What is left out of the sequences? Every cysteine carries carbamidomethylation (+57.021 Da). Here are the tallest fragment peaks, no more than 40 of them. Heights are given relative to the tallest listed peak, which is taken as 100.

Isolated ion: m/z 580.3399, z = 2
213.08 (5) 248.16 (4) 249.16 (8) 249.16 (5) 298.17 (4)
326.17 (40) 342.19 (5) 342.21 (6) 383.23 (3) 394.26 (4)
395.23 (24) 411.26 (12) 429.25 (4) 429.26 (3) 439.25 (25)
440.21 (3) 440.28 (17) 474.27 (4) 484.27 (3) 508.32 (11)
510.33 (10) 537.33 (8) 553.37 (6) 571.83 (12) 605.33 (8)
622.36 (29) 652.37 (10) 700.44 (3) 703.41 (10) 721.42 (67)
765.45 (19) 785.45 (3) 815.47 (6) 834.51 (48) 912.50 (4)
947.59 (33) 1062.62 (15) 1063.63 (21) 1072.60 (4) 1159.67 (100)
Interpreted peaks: 248.16 y(2), 395.23 y(3), 508.32 y(4), 622.36 y(5), 721.42 y(6), 834.51 y(7), 947.59 y(8), 1062.62 y(9), 213.08 b(2), 326.17 b(3), 439.25 b(4), 652.37 b(6), 765.45 b(7), 912.50 b(8), 605.33 y(5)-NH3, 703.41 y(6)-H2O, 298.17 a(3), 411.26 a(4), 571.83 prec-NH3²⁺, 1159.67 prec, 474.27 VNIF internal
Best match: PDLLVNIFTK, firm
Elemental formula: C55H90N12O15
Intensity explained: 80%
Bonds covered: 8 of 9
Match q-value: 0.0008
Cleavage: one end was not made by the enzyme

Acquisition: The specimen is from Flavobacterium johnsoniae. The sample: medium: CYE medium. Enzyme used for proteolysis: trypsin. Acquisition was done on timsTOF Pro.